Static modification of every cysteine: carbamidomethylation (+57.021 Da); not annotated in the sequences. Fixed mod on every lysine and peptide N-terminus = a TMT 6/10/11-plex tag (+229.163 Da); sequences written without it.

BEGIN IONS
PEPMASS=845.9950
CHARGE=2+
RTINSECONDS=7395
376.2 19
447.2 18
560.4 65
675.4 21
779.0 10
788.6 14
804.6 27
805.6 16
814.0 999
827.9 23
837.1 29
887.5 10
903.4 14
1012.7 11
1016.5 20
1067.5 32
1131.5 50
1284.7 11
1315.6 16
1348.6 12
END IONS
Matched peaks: 560.4 is y3; 1131.5 is b8; 837.1 is prec-H2O^2+; 804.6 is y5; 376.2 is y1; 447.2 is y2; 805.6 is y5 isotope; 1315.6 is b10; 887.5 is b6
Best hit: LGQM[Oxidation]LVEDIAK (confidence 99%)
Modified residues: oxidation on M4; Calculated mass: 1689.9741 Da; Matched intensity: 18%; Bond coverage: 4 of 10; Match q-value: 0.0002; Protein match: Glutathione hydrolase 5 proenzyme (GGT5, P36269); Location: 240-250

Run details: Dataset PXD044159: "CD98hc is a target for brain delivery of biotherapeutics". Species: Homo sapiens. Brain capillaries lysed in DDM buffer, sonicated, reduced/alkylated, TCA-precipitated, LysC/trypsin digested, TMT 10-plex labelled, pooled, high-pH reversed-phase fractionated into 8 fractions; LC-MS2/MS3 on Orbitrap Fusion. Protein cleavage by trypsin. Acquisition details: instrument Orbitrap Fusion, fragmentation CID. Fragment tolerance: 0.5 m/z.